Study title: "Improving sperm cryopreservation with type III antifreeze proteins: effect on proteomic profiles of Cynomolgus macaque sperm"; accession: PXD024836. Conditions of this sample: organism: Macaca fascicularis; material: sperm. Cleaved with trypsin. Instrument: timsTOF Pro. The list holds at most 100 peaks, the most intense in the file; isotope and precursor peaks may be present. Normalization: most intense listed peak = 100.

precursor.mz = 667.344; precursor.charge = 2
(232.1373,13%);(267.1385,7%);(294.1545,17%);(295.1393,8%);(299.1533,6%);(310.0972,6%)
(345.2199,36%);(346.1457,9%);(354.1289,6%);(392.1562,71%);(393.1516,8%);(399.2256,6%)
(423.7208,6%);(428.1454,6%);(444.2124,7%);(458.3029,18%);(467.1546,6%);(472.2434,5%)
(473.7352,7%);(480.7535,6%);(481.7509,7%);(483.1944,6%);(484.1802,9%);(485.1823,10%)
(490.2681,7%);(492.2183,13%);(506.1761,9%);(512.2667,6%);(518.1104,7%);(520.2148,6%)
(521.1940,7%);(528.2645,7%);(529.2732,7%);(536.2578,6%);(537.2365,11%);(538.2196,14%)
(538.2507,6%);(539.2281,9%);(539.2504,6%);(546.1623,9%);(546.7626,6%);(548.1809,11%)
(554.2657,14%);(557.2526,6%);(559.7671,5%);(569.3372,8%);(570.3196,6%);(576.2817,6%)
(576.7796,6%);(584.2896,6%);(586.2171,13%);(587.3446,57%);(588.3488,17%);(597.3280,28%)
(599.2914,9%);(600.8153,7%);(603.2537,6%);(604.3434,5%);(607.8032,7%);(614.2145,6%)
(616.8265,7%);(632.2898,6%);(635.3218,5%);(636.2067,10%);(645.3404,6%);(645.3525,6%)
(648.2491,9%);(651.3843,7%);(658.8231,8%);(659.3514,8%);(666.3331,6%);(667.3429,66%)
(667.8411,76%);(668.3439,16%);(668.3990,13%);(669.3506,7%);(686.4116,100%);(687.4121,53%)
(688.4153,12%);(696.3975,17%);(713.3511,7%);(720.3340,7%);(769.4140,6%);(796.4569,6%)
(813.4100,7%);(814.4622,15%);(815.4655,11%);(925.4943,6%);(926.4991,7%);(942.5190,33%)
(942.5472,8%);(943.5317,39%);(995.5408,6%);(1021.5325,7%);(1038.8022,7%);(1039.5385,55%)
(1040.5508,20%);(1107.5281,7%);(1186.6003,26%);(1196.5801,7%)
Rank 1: FFN(-17.03)QQVEILGR
Match probability: 75%
Also possible: something unlisted, probability 25%
Precursor neutral mass: 1332.673 Da
Assignments:
y2 232.1373
y3 345.2199
y4 458.3029
y5 587.3446
y6 686.4116
y7 814.4622
y8 942.5190
y9 1039.5385
y10 1186.6003
b2 295.1393
b3 392.1562
b4 520.2148
y5-18 569.3372
y5-17 570.3196
y7-18 796.4569
y7-17^2 399.2256
y8-17 925.4943
y9-18 1021.5325
a4 492.2183
prec-17^2 658.8231
prec^2 667.3429
y5 isotope 588.3488
prec^2 isotope 667.8411
prec^2 2nd isotope 668.3439
y6 isotope 687.4121
y6 2nd isotope 688.4153
y7 isotope 815.4655
y8-17 isotope 926.4991
y9 isotope 1040.5508